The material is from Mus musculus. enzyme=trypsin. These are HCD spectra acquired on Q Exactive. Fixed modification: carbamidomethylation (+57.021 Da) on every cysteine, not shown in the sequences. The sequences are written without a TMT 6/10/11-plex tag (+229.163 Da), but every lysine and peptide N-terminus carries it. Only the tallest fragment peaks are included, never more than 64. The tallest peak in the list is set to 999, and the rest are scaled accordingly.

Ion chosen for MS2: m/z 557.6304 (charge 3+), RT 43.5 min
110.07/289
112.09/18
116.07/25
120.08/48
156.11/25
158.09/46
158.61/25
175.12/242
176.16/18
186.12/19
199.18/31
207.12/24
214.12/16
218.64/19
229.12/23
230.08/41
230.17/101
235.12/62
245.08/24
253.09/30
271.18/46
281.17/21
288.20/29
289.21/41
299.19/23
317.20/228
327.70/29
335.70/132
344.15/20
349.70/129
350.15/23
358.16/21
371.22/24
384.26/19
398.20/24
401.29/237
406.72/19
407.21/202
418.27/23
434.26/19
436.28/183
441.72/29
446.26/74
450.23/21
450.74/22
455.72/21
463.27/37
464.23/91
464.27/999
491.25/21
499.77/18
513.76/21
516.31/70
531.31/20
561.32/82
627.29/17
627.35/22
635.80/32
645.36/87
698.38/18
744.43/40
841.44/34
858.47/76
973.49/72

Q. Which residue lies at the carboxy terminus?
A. Arginine (R)

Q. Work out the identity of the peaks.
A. y1+ (175.12), y2+ (288.20), y3+ (401.29), y4+ (516.31), y5+ (645.36), y6+ (744.43), y7+ (858.47), y8+ (973.49), b1+ (317.20), b2+ (464.27), b3+ (561.32), b4+ (698.38), b4++ (349.70), b5++ (407.21), b6++ (464.23), b7++ (513.76), b9++ (635.80), y1-NH3+ (158.09), y2-NH3+ (271.18), y3-NH3+ (384.26), y5-H2O+ (627.35), y7-NH3+ (841.44), b2-H2O+ (446.26), b5-H2O++ (398.20), b6-NH3++ (455.72), b9-NH3++ (627.29), a1+ (289.21), a2+ (436.28), int. NV-CO (186.12), int. PH-CO (207.12), int. NV (214.12), int. VE (229.12), int. DN (230.08), int. PH (235.12), int. ED (245.08), int. HD (253.09), int. VED (344.15), int. PHD (350.15), int. EDL (358.16), Imm-H (110.07), Imm-R-NH3 (112.09), Imm-F (120.08), tag ion (230.17)

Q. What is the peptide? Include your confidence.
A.
- SFPHDNVEDLIR: 99%

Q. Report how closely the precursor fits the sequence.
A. Expected m/z 557.6282; deviation +4.0 ppm.

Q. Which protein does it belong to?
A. Ankyrin repeat and SOCS box protein 8 (Asb8, Q91ZT9), residues 31 to 42.

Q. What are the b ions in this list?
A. b1, b2, b3, b4, b5, b6, b7 and b9.

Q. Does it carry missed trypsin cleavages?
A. It has none.